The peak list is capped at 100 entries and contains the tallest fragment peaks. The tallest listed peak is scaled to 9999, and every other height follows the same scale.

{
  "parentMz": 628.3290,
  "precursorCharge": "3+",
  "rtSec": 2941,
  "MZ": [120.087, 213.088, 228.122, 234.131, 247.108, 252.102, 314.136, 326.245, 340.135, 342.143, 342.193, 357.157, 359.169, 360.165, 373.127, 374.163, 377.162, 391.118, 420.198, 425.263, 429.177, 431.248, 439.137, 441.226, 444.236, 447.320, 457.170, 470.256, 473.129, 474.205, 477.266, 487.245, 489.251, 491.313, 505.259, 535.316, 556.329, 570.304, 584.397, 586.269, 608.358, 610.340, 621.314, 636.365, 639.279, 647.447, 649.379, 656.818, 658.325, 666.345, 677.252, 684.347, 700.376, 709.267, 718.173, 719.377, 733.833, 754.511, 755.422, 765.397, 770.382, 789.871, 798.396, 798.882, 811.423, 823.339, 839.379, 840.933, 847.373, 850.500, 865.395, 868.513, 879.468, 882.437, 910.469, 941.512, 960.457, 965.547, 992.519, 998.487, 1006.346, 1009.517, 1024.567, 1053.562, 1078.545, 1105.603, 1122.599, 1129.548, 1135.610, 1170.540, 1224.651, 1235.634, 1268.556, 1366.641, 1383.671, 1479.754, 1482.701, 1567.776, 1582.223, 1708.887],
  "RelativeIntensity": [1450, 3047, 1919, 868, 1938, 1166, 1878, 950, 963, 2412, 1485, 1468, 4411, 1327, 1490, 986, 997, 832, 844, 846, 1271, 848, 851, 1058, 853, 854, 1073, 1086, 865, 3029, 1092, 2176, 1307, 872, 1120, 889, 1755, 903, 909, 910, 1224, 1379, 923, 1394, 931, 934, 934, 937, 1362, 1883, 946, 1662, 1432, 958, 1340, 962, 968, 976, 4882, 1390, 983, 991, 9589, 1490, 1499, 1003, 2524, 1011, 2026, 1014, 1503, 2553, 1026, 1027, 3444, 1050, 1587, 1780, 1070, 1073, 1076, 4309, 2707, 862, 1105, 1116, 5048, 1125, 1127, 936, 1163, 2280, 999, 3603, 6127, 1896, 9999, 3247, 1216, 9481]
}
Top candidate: DPFNPFELTNHAVLLVG
How sure: confident
Formula: C88H131N21O25
Theoretical neutral mass: 1881.9625 Da
Precursor error: +1.4 ppm
Explained intensity: 31%
Species: Homo sapiens
Precursor neutral mass: 1881.965 Da
Ion assignments: b2 (213.09), b3 (360.17), b4 (474.21), b7 (847.37), b8 (960.46), b11++ (656.82), b12 (1383.67), b13 (1482.70), b14++ (798.40), b15 (1708.89), b3-H2O (342.14), b4-NH3 (457.17), b12-NH3 (1366.64), b14-NH3++ (789.87), int(VLL) (326.25)

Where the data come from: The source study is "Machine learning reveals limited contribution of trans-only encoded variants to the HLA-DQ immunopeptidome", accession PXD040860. The sample is from Homo sapiens. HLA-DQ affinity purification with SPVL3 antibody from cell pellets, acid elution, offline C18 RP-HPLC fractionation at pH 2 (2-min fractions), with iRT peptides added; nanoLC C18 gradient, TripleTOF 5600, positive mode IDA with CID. The sample: run type: fraction series; strain: IHW09013; material: HLA-homozygous B lymphoblastoid cells; medium: RPMI with 15% fetal bovine serum and sodium pyruvate; extract: HLA-DQ-bound peptides (SPVL3 antibody affinity eluate); fraction: RP-HPLC fraction 28. No enzymatic digestion preceded the measurement of these peptides. The measurements were made on TripleTOF 5600.